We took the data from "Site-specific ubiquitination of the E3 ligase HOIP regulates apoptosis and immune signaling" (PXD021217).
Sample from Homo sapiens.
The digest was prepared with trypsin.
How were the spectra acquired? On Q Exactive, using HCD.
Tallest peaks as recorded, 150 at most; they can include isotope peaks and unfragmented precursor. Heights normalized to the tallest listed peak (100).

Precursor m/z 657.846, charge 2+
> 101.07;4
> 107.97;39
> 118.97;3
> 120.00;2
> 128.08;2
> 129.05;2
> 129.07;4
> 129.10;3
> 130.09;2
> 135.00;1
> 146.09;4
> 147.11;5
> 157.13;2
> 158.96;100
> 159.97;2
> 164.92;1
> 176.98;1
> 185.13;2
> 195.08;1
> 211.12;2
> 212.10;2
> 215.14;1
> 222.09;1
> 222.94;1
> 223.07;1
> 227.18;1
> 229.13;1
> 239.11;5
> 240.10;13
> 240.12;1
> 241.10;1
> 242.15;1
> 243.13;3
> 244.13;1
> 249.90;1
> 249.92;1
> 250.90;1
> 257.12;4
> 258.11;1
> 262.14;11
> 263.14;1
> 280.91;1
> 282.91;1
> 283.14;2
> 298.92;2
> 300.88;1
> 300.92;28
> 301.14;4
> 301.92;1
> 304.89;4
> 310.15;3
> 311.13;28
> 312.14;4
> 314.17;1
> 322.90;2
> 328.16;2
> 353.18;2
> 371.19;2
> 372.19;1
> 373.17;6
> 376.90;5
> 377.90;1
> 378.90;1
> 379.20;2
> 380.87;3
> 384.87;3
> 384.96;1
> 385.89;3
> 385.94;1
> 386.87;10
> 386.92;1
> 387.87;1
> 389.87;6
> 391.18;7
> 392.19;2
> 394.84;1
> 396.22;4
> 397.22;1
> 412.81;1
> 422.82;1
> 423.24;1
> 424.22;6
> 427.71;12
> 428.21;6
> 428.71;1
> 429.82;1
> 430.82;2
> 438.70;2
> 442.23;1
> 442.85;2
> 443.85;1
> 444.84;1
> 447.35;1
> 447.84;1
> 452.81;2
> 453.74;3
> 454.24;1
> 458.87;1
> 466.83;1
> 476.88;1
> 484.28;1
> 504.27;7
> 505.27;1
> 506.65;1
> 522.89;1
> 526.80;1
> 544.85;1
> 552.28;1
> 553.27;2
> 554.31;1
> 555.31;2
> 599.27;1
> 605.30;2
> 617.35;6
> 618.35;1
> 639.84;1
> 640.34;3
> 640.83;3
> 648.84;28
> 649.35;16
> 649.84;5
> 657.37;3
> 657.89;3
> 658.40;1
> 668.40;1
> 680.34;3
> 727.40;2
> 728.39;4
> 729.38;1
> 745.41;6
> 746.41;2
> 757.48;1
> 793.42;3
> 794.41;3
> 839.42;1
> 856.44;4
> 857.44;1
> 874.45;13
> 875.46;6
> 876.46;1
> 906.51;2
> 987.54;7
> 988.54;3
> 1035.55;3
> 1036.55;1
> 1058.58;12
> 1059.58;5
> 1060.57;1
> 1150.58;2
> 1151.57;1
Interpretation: QQALEQLLEDK, probability 0.99
Monoisotopic mass: 1313.6827 Da
Explained intensity: 46%
Backbone bonds with an ion: 9 of 10
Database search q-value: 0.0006
From protein: E3 ubiquitin-protein ligase RNF31 (RNF31, Q96EP0)
Position in protein: 171-181
Species: Homo sapiens
Observed mass: 1313.677 Da
Residues the ladder does not order: none
Peak assignments:
m/z 147.11: y1
m/z 262.14: y2
m/z 391.18: y3
m/z 504.27: y4
m/z 617.35: y5
m/z 745.41: y6
m/z 874.45: y7
m/z 987.54: y8
m/z 1058.58: y9
m/z 257.12: b2
m/z 328.16: b3
m/z 129.10: y1-H2O
m/z 130.09: y1-NH3
m/z 244.13: y2-H2O
m/z 373.17: y3-H2O
m/z 727.40: y6-H2O
m/z 728.39: y6-NH3
m/z 856.44: y7-H2O
m/z 239.11: b2-H2O
m/z 240.10: b2-NH3
m/z 310.15: b3-H2O
m/z 311.13: b3-NH3
m/z 423.24: b4-H2O
m/z 424.22: b4-NH3
m/z 552.28: b5-H2O
m/z 553.27: b5-NH3
m/z 680.34: b6-H2O
m/z 793.42: b7-H2O
m/z 794.41: b7-NH3
m/z 906.51: b8-H2O
m/z 1035.55: b9-H2O
m/z 1150.58: b10-H2O
m/z 1151.57: b10-NH3
m/z 101.07: a1
m/z 229.13: a2
m/z 648.84: precursor-H2O++
m/z 157.13: int. AL-CO
m/z 185.13: int. AL
m/z 215.14: int. LE-CO
m/z 227.18: int. LL
m/z 242.15: int. QL
m/z 243.13: int. LE
m/z 258.11: int. EQ
m/z 314.17: int. ALE
m/z 353.18: int. LEQ-H2O
m/z 371.19: int. LEQ
m/z 442.23: int. QALE
m/z 484.28: int. LEQL
m/z 241.10: b2-NH3 M+1
m/z 263.14: y2 M+1
m/z 312.14: b3-NH3 M+1
m/z 372.19: int. LEQ M+1
m/z 392.19: y3 M+1
m/z 505.27: y4 M+1
m/z 618.35: y5 M+1
m/z 649.35: precursor-H2O++ M+1
m/z 649.84: precursor-H2O++ M+2
m/z 746.41: y6 M+1
m/z 857.44: y7-H2O M+1
m/z 875.46: y7 M+1
m/z 876.46: y7 M+2
m/z 988.54: y8 M+1
m/z 1036.55: b9-H2O M+1
m/z 1059.58: y9 M+1
m/z 1060.57: y9 M+2